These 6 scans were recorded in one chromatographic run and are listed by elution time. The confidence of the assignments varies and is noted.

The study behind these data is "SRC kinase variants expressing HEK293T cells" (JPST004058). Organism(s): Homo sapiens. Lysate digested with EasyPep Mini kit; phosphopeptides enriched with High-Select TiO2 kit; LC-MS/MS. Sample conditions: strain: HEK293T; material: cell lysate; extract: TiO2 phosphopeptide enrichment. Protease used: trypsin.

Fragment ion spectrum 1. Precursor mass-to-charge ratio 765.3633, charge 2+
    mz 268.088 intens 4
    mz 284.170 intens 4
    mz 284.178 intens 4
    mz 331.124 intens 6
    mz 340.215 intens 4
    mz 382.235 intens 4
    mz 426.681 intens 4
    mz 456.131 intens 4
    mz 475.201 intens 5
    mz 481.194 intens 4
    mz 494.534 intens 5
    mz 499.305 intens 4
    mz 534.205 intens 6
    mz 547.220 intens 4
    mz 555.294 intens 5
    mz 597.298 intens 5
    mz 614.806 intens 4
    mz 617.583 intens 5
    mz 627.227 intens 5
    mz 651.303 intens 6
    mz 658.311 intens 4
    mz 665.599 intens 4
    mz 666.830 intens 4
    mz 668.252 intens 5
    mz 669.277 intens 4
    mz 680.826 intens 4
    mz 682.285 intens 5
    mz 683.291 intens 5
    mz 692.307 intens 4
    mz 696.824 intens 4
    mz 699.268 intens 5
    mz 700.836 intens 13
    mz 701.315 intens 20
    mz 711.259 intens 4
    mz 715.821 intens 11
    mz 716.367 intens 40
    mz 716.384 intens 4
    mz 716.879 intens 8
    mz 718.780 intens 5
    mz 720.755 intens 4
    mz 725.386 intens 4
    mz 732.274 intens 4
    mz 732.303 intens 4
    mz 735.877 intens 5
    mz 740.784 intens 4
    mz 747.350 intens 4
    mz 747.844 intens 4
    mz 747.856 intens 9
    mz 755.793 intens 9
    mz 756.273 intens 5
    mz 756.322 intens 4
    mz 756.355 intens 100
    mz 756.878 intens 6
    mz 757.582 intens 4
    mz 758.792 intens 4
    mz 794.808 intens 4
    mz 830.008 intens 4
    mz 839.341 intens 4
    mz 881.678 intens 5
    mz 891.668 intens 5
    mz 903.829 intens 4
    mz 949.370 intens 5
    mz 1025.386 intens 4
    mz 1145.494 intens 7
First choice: EVRPDTQY(ph)TGRK
P(correct): 80%
Not ruled out: EVRPDT(ph)QYTGRK (prob. 5%); something else (prob. 15%)
Peak annotations under the best match:
    mz 268.088 intens 4 ?
    mz 284.170 intens 4 ?
    mz 284.178 intens 4 ?
    mz 331.124 intens 6 ?
    mz 340.215 intens 4 ?
    mz 382.235 intens 4 ?
    mz 426.681 intens 4 ?
    mz 456.131 intens 4 ?
    mz 475.201 intens 5 ?
    mz 481.194 intens 4 ?
    mz 494.534 intens 5 ?
    mz 499.305 intens 4 ?
    mz 534.205 intens 6 ?
    mz 547.220 intens 4 ?
    mz 555.294 intens 5 ?
    mz 597.298 intens 5 b5
    mz 614.806 intens 4 ?
    mz 617.583 intens 5 ?
    mz 627.227 intens 5 ?
    mz 651.303 intens 6 y10++
    mz 658.311 intens 4 ?
    mz 665.599 intens 4 ?
    mz 666.830 intens 4 ?
    mz 668.252 intens 5 ?
    mz 669.277 intens 4 ?
    mz 680.826 intens 4 ?
    mz 682.285 intens 5 ?
    mz 683.291 intens 5 ?
    mz 692.307 intens 4 b11++
    mz 696.824 intens 4 ?
    mz 699.268 intens 5 ?
    mz 700.836 intens 13 y11++
    mz 701.315 intens 20 ?
    mz 711.259 intens 4 ?
    mz 715.821 intens 11 ?
    mz 716.367 intens 40 prec-H3PO4++
    mz 716.384 intens 4 ?
    mz 716.879 intens 8 ?
    mz 718.780 intens 5 ?
    mz 720.755 intens 4 ?
    mz 725.386 intens 4 ?
    mz 732.274 intens 4 ?
    mz 732.303 intens 4 ?
    mz 735.877 intens 5 ?
    mz 740.784 intens 4 ?
    mz 747.350 intens 4 ?
    mz 747.844 intens 4 ?
    mz 747.856 intens 9 ?
    mz 755.793 intens 9 ?
    mz 756.273 intens 5 ?
    mz 756.322 intens 4 ?
    mz 756.355 intens 100 prec-H2O++
    mz 756.878 intens 6 ?
    mz 757.582 intens 4 ?
    mz 758.792 intens 4 ?
    mz 794.808 intens 4 ?
    mz 830.008 intens 4 ?
    mz 839.341 intens 4 ?
    mz 881.678 intens 5 ?
    mz 891.668 intens 5 ?
    mz 903.829 intens 4 ?
    mz 949.370 intens 5 ?
    mz 1025.386 intens 4 ?
    mz 1145.494 intens 7 y9

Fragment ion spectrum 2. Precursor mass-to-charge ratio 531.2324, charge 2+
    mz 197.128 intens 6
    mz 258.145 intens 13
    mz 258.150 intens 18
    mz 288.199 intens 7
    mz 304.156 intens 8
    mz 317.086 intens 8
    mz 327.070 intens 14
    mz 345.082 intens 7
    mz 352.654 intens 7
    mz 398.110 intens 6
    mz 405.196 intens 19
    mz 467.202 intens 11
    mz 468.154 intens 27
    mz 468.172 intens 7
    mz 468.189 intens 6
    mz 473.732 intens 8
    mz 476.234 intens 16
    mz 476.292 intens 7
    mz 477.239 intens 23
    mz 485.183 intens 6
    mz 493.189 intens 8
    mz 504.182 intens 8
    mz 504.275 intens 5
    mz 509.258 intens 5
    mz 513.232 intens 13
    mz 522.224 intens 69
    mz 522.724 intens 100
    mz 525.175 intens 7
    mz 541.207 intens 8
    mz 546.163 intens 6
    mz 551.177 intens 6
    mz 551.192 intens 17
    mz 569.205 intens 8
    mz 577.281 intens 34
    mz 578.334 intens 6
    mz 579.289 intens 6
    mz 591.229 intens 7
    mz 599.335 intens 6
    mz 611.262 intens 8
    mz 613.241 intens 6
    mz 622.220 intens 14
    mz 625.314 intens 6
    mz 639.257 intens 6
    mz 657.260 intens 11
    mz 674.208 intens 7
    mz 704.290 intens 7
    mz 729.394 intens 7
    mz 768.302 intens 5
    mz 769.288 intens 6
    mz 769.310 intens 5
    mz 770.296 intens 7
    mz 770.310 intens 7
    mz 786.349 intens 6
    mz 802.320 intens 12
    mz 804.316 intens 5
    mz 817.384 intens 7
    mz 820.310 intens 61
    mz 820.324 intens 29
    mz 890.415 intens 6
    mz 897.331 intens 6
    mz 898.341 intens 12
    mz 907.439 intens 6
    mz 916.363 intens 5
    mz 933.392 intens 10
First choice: QIY(ph)TAEEK
P(correct): 99%
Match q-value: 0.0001
Peak annotations:
    mz 197.128 intens 6 ?
    mz 258.145 intens 13 y2-H2O
    mz 258.150 intens 18 ?
    mz 288.199 intens 7 ?
    mz 304.156 intens 8 ?
    mz 317.086 intens 8 internal Y(ph)T-CO
    mz 327.070 intens 14 internal Y(ph)T-H2O
    mz 345.082 intens 7 internal Y(ph)T
    mz 352.654 intens 7 ?
    mz 398.110 intens 6 ?
    mz 405.196 intens 19 y3
    mz 467.202 intens 11 y7++
    mz 468.154 intens 27 b3-NH3
    mz 468.172 intens 7 ?
    mz 468.189 intens 6 ?
    mz 473.732 intens 8 ?
    mz 476.234 intens 16 y4
    mz 476.292 intens 7 ?
    mz 477.239 intens 23 ?
    mz 485.183 intens 6 b3
    mz 493.189 intens 8 ?
    mz 504.182 intens 8 ?
    mz 504.275 intens 5 ?
    mz 509.258 intens 5 ?
    mz 513.232 intens 13 ?
    mz 522.224 intens 69 prec-H2O++
    mz 522.724 intens 100 ?
    mz 525.175 intens 7 ?
    mz 541.207 intens 8 ?
    mz 546.163 intens 6 ?
    mz 551.177 intens 6 ?
    mz 551.192 intens 17 ?
    mz 569.205 intens 8 b4-NH3
    mz 577.281 intens 34 y5
    mz 578.334 intens 6 ?
    mz 579.289 intens 6 ?
    mz 591.229 intens 7 ?
    mz 599.335 intens 6 ?
    mz 611.262 intens 8 ?
    mz 613.241 intens 6 ?
    mz 622.220 intens 14 ?
    mz 625.314 intens 6 ?
    mz 639.257 intens 6 b5-H2O
    mz 657.260 intens 11 b5
    mz 674.208 intens 7 ?
    mz 704.290 intens 7 ?
    mz 729.394 intens 7 ?
    mz 768.302 intens 5 b6-H2O
    mz 769.288 intens 6 b6-NH3
    mz 769.310 intens 5 ?
    mz 770.296 intens 7 ?
    mz 770.310 intens 7 ?
    mz 786.349 intens 6 ?
    mz 802.320 intens 12 ?
    mz 804.316 intens 5 ?
    mz 817.384 intens 7 ?
    mz 820.310 intens 61 y6
    mz 820.324 intens 29 ?
    mz 890.415 intens 6 ?
    mz 897.331 intens 6 b7-H2O
    mz 898.341 intens 12 ?
    mz 907.439 intens 6 ?
    mz 916.363 intens 5 y7-NH3
    mz 933.392 intens 10 y7

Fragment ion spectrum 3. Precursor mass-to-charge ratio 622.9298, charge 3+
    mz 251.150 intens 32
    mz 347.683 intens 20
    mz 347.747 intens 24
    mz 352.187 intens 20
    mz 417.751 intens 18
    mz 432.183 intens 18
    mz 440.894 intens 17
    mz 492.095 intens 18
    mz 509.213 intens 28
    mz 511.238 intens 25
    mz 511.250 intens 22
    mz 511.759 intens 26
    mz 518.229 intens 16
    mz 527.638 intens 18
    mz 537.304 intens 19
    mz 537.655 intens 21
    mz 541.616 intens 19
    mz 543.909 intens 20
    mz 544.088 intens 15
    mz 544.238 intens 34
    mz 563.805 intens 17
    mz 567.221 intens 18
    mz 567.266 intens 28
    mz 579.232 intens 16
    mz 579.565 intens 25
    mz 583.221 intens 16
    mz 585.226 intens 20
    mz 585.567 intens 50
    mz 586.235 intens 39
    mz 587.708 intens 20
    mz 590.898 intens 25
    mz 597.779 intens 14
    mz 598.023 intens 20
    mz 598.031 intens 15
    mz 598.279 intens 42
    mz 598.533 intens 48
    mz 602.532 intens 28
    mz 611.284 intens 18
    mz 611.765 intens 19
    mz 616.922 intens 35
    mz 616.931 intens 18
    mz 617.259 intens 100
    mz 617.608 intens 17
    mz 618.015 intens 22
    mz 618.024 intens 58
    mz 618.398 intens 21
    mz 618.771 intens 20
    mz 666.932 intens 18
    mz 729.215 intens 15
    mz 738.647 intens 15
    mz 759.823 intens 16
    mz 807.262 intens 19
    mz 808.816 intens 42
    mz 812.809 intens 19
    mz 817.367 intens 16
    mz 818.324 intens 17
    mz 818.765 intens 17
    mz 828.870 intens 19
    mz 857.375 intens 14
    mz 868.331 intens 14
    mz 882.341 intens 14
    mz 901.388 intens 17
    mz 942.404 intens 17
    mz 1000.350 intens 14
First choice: IHTGERPY(ph)PC(cam)PDC(cam)GK
P(correct): 50%
Not ruled out: something else (prob. 50%)
Peak annotations:
    mz 251.150 intens 32 b2
    mz 347.683 intens 20 b6++
    mz 347.747 intens 24 ?
    mz 352.187 intens 20 ?
    mz 417.751 intens 18 ?
    mz 432.183 intens 18 ?
    mz 440.894 intens 17 ?
    mz 492.095 intens 18 ?
    mz 509.213 intens 28 b8-NH3++
    mz 511.238 intens 25 ?
    mz 511.250 intens 22 ?
    mz 511.759 intens 26 ?
    mz 518.229 intens 16 ?
    mz 527.638 intens 18 ?
    mz 537.304 intens 19 ?
    mz 537.655 intens 21 ?
    mz 541.616 intens 19 ?
    mz 543.909 intens 20 ?
    mz 544.088 intens 15 ?
    mz 544.238 intens 34 ?
    mz 563.805 intens 17 ?
    mz 567.221 intens 18 ?
    mz 567.266 intens 28 ?
    mz 579.232 intens 16 ?
    mz 579.565 intens 25 ?
    mz 583.221 intens 16 ?
    mz 585.226 intens 20 ?
    mz 585.567 intens 50 ?
    mz 586.235 intens 39 ?
    mz 587.708 intens 20 ?
    mz 590.898 intens 25 ?
    mz 597.779 intens 14 ?
    mz 598.023 intens 20 ?
    mz 598.031 intens 15 ?
    mz 598.279 intens 42 ?
    mz 598.533 intens 48 ?
    mz 602.532 intens 28 ?
    mz 611.284 intens 18 ?
    mz 611.765 intens 19 ?
    mz 616.922 intens 35 prec-H2O+++
    mz 616.931 intens 18 ?
    mz 617.259 intens 100 prec-NH3+++
    mz 617.608 intens 17 ?
    mz 618.015 intens 22 ?
    mz 618.024 intens 58 ?
    mz 618.398 intens 21 ?
    mz 618.771 intens 20 ?
    mz 666.932 intens 18 ?
    mz 729.215 intens 15 ?
    mz 738.647 intens 15 ?
    mz 759.823 intens 16 ?
    mz 807.262 intens 19 ?
    mz 808.816 intens 42 y13++
    mz 812.809 intens 19 ?
    mz 817.367 intens 16 ?
    mz 818.324 intens 17 ?
    mz 818.765 intens 17 ?
    mz 828.870 intens 19 ?
    mz 857.375 intens 14 ?
    mz 868.331 intens 14 y14-H2O++
    mz 882.341 intens 14 ?
    mz 901.388 intens 17 ?
    mz 942.404 intens 17 ?
    mz 1000.350 intens 14 ?

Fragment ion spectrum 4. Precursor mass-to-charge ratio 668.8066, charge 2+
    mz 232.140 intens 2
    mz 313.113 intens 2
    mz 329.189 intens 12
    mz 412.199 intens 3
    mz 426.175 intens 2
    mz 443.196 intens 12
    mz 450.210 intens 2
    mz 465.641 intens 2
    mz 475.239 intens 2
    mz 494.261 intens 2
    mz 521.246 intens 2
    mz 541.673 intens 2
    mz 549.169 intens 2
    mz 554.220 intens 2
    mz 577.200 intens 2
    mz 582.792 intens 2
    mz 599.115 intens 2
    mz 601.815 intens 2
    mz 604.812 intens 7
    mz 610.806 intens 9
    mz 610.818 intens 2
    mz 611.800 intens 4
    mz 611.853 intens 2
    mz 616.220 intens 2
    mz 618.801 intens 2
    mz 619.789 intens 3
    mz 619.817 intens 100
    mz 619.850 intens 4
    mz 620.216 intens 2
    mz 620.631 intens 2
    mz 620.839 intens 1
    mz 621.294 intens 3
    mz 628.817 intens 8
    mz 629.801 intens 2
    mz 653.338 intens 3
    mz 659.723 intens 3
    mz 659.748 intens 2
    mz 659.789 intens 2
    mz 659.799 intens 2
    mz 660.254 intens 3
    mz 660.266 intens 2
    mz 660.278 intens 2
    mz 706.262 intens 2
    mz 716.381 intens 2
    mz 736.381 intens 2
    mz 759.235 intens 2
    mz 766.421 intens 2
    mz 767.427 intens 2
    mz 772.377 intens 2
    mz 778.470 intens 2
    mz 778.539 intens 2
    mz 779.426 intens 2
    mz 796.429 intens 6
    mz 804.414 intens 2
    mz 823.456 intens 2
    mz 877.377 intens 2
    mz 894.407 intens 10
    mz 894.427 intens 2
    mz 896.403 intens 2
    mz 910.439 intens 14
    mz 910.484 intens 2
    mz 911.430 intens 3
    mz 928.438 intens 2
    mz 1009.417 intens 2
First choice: RGNDPLTSS(ph)PGR
P(correct): 65%
Not ruled out: RGNDPLTS(ph)SPGR (prob. 10%); RGNDPLT(ph)SSPGR (prob. 10%)
Peak annotations under the best match:
    mz 232.140 intens 2 y2
    mz 313.113 intens 2 ?
    mz 329.189 intens 12 y3
    mz 412.199 intens 3 b8-H2O++
    mz 426.175 intens 2 b4-NH3
    mz 443.196 intens 12 b4
    mz 450.210 intens 2 ?
    mz 465.641 intens 2 ?
    mz 475.239 intens 2 ?
    mz 494.261 intens 2 ?
    mz 521.246 intens 2 ?
    mz 541.673 intens 2 ?
    mz 549.169 intens 2 ?
    mz 554.220 intens 2 ?
    mz 577.200 intens 2 ?
    mz 582.792 intens 2 ?
    mz 599.115 intens 2 ?
    mz 601.815 intens 2 ?
    mz 604.812 intens 7 ?
    mz 610.806 intens 9 ?
    mz 610.818 intens 2 ?
    mz 611.800 intens 4 ?
    mz 611.853 intens 2 ?
    mz 616.220 intens 2 ?
    mz 618.801 intens 2 ?
    mz 619.789 intens 3 ?
    mz 619.817 intens 100 prec-H3PO4++
    mz 619.850 intens 4 ?
    mz 620.216 intens 2 ?
    mz 620.631 intens 2 ?
    mz 620.839 intens 1 ?
    mz 621.294 intens 3 ?
    mz 628.817 intens 8 ?
    mz 629.801 intens 2 ?
    mz 653.338 intens 3 b6
    mz 659.723 intens 3 ?
    mz 659.748 intens 2 ?
    mz 659.789 intens 2 ?
    mz 659.799 intens 2 prec-H2O++
    mz 660.254 intens 3 ?
    mz 660.266 intens 2 ?
    mz 660.278 intens 2 prec-NH3++
    mz 706.262 intens 2 ?
    mz 716.381 intens 2 ?
    mz 736.381 intens 2 b7-H2O
    mz 759.235 intens 2 ?
    mz 766.421 intens 2 ?
    mz 767.427 intens 2 ?
    mz 772.377 intens 2 ?
    mz 778.470 intens 2 ?
    mz 778.539 intens 2 ?
    mz 779.426 intens 2 ?
    mz 796.429 intens 6 y8-H3PO4
    mz 804.414 intens 2 ?
    mz 823.456 intens 2 ?
    mz 877.377 intens 2 y8-NH3
    mz 894.407 intens 10 y8
    mz 894.427 intens 2 ?
    mz 896.403 intens 2 ?
    mz 910.439 intens 14 b9-H3PO4
    mz 910.484 intens 2 ?
    mz 911.430 intens 3 ?
    mz 928.438 intens 2 ?
    mz 1009.417 intens 2 y9

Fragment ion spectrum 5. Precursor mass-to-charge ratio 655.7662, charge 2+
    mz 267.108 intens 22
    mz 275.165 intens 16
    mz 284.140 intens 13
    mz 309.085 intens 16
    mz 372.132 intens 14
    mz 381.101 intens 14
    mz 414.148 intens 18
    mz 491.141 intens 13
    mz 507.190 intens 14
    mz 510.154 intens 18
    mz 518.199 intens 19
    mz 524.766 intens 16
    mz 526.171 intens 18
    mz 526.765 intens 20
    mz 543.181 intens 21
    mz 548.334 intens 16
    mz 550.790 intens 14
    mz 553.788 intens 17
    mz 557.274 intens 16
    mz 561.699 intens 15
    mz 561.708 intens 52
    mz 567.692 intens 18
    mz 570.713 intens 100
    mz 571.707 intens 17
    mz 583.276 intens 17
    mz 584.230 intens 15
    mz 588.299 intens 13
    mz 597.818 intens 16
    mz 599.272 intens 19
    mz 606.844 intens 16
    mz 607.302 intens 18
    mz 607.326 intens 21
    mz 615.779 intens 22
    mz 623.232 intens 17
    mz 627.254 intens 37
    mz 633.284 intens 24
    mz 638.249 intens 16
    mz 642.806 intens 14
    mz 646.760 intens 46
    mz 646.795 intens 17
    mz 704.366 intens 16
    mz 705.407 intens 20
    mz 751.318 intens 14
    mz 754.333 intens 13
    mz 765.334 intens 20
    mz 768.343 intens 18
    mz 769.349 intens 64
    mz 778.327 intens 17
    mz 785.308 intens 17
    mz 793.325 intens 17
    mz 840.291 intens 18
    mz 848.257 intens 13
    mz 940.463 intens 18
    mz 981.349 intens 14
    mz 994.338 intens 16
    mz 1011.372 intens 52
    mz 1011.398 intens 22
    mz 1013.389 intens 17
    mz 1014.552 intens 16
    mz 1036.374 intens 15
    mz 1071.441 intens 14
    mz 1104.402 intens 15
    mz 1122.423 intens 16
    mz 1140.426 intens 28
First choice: GIEY(ph)LHY(ph)QK
P(correct): 99%
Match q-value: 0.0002
Peak annotations:
    mz 267.108 intens 22 ?
    mz 275.165 intens 16 ?
    mz 284.140 intens 13 ?
    mz 309.085 intens 16 ?
    mz 372.132 intens 14 ?
    mz 381.101 intens 14 ?
    mz 414.148 intens 18 ?
    mz 491.141 intens 13 ?
    mz 507.190 intens 14 ?
    mz 510.154 intens 18 ?
    mz 518.199 intens 19 y3
    mz 524.766 intens 16 ?
    mz 526.171 intens 18 ?
    mz 526.765 intens 20 ?
    mz 543.181 intens 21 b4
    mz 548.334 intens 16 ?
    mz 550.790 intens 14 ?
    mz 553.788 intens 17 ?
    mz 557.274 intens 16 ?
    mz 561.699 intens 15 ?
    mz 561.708 intens 52 y7-H2O++
    mz 567.692 intens 18 ?
    mz 570.713 intens 100 y7++
    mz 571.707 intens 17 ?
    mz 583.276 intens 17 ?
    mz 584.230 intens 15 ?
    mz 588.299 intens 13 ?
    mz 597.818 intens 16 ?
    mz 599.272 intens 19 ?
    mz 606.844 intens 16 ?
    mz 607.302 intens 18 ?
    mz 607.326 intens 21 ?
    mz 615.779 intens 22 ?
    mz 623.232 intens 17 ?
    mz 627.254 intens 37 y8++
    mz 633.284 intens 24 ?
    mz 638.249 intens 16 b5-H2O
    mz 642.806 intens 14 ?
    mz 646.760 intens 46 prec-H2O++
    mz 646.795 intens 17 ?
    mz 704.366 intens 16 ?
    mz 705.407 intens 20 ?
    mz 751.318 intens 14 y5-NH3
    mz 754.333 intens 13 ?
    mz 765.334 intens 20 a6
    mz 768.343 intens 18 y5
    mz 769.349 intens 64 ?
    mz 778.327 intens 17 ?
    mz 785.308 intens 17 ?
    mz 793.325 intens 17 b6
    mz 840.291 intens 18 ?
    mz 848.257 intens 13 ?
    mz 940.463 intens 18 ?
    mz 981.349 intens 14 ?
    mz 994.338 intens 16 y6-NH3
    mz 1011.372 intens 52 y6
    mz 1011.398 intens 22 ?
    mz 1013.389 intens 17 ?
    mz 1014.552 intens 16 ?
    mz 1036.374 intens 15 b7
    mz 1071.441 intens 14 ?
    mz 1104.402 intens 15 ?
    mz 1122.423 intens 16 y7-H2O
    mz 1140.426 intens 28 y7

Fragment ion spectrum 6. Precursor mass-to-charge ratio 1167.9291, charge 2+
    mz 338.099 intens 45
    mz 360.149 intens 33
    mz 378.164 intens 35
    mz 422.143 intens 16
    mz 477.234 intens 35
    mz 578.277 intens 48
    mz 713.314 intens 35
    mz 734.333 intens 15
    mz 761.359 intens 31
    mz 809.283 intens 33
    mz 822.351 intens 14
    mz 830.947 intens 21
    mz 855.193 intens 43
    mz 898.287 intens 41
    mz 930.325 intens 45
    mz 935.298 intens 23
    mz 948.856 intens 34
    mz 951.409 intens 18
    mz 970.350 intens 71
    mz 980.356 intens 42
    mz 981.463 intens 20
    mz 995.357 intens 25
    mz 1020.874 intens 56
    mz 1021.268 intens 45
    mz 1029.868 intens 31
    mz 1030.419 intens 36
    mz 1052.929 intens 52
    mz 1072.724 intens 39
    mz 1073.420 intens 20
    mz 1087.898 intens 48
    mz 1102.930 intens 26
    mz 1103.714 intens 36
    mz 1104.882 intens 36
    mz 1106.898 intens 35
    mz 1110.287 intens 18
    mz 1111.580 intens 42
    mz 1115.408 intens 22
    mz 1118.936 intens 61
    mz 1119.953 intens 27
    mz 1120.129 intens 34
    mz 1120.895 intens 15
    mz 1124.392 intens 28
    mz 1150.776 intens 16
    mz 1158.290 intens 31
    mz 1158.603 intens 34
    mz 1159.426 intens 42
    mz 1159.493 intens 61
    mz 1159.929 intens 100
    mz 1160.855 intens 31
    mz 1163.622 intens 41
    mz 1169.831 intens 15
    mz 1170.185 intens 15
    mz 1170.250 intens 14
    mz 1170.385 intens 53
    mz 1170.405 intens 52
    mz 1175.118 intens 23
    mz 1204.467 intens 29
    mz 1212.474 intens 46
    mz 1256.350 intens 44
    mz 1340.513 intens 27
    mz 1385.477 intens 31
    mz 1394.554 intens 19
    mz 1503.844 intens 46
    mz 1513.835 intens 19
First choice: RS(ph)GPTDDGEEEMEEDTVTNGS
P(correct): 60%
Not ruled out: RSGPT(ph)DDGEEEMEEDTVTNGS (prob. 40%)
Peak annotations under the best match:
    mz 338.099 intens 45 ?
    mz 360.149 intens 33 y4-H2O
    mz 378.164 intens 35 y4
    mz 422.143 intens 16 ?
    mz 477.234 intens 35 y5
    mz 578.277 intens 48 y6
    mz 713.314 intens 35 ?
    mz 734.333 intens 15 ?
    mz 761.359 intens 31 ?
    mz 809.283 intens 33 b7
    mz 822.351 intens 14 y8
    mz 830.947 intens 21 ?
    mz 855.193 intens 43 ?
    mz 898.287 intens 41 ?
    mz 930.325 intens 45 ?
    mz 935.298 intens 23 ?
    mz 948.856 intens 34 ?
    mz 951.409 intens 18 y9
    mz 970.350 intens 71 b17-H2O++
    mz 980.356 intens 42 ?
    mz 981.463 intens 20 ?
    mz 995.357 intens 25 b9
    mz 1020.874 intens 56 b18-H2O++
    mz 1021.268 intens 45 ?
    mz 1029.868 intens 31 b18++
    mz 1030.419 intens 36 ?
    mz 1052.929 intens 52 ?
    mz 1072.724 intens 39 ?
    mz 1073.420 intens 20 ?
    mz 1087.898 intens 48 ?
    mz 1102.930 intens 26 ?
    mz 1103.714 intens 36 ?
    mz 1104.882 intens 36 ?
    mz 1106.898 intens 35 b20-NH3++
    mz 1110.287 intens 18 ?
    mz 1111.580 intens 42 ?
    mz 1115.408 intens 22 b20++
    mz 1118.936 intens 61 prec-H3PO4++
    mz 1119.953 intens 27 ?
    mz 1120.129 intens 34 ?
    mz 1120.895 intens 15 ?
    mz 1124.392 intens 28 b10
    mz 1150.776 intens 16 ?
    mz 1158.290 intens 31 ?
    mz 1158.603 intens 34 ?
    mz 1159.426 intens 42 prec-NH3++
    mz 1159.493 intens 61 ?
    mz 1159.929 intens 100 prec-NH3++ 13C
    mz 1160.855 intens 31 ?
    mz 1163.622 intens 41 ?
    mz 1169.831 intens 15 ?
    mz 1170.185 intens 15 ?
    mz 1170.250 intens 14 ?
    mz 1170.385 intens 53 ?
    mz 1170.405 intens 52 ?
    mz 1175.118 intens 23 ?
    mz 1204.467 intens 29 ?
    mz 1212.474 intens 46 ?
    mz 1256.350 intens 44 ?
    mz 1340.513 intens 27 y12
    mz 1385.477 intens 31 ?
    mz 1394.554 intens 19 ?
    mz 1503.844 intens 46 ?
    mz 1513.835 intens 19 ?